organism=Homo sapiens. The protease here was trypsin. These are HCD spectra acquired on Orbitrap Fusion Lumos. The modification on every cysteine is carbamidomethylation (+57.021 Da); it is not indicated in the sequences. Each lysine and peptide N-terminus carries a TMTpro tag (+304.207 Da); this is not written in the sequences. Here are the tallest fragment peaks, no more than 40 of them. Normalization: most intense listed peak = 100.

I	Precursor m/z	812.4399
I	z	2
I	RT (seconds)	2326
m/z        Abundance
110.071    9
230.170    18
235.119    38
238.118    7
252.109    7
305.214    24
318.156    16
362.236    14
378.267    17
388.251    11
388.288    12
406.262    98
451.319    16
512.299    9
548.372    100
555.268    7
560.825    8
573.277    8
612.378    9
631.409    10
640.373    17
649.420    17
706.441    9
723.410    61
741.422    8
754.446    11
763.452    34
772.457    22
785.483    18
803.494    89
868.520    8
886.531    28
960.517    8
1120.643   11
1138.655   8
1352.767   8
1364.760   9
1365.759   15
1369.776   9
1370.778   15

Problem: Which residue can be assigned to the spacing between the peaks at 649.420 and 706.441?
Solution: The difference is 57.021, which corresponds to glycine (G), residue mass 57.021.

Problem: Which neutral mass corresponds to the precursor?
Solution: 1622.865 Da. Working: subtract the proton mass 1.00728 from the m/z, then multiply by 2.

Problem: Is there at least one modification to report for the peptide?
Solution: Yes. Present: phosphorylation on T4.

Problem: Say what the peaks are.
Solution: 451.319 (y1 +K) | 548.372 (y2 +P) | 649.420 (y3 +T) | 706.441 (y4 +G) | 803.494 (y5 +P) | 406.262 (b1 +T) | 640.373 (b3 +PH) | 631.409 (y3-H2O) | 785.483 (y5-H2O) | 886.531 (y6-H3PO4) | 512.299 (y7-H3PO4++) | 1120.643 (y8-H3PO4) | 560.825 (y8-H3PO4++) | 723.410 (b4-H3PO4) | 378.267 (a1) | 612.378 (a3) | 763.452 (parent-H3PO4++) | 235.119 (int. PH) | 110.071 (immonium H) | 305.214 (cleaved tag)

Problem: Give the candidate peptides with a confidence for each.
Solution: TPHT[+79.9663]PGTPK (prob. 0.99)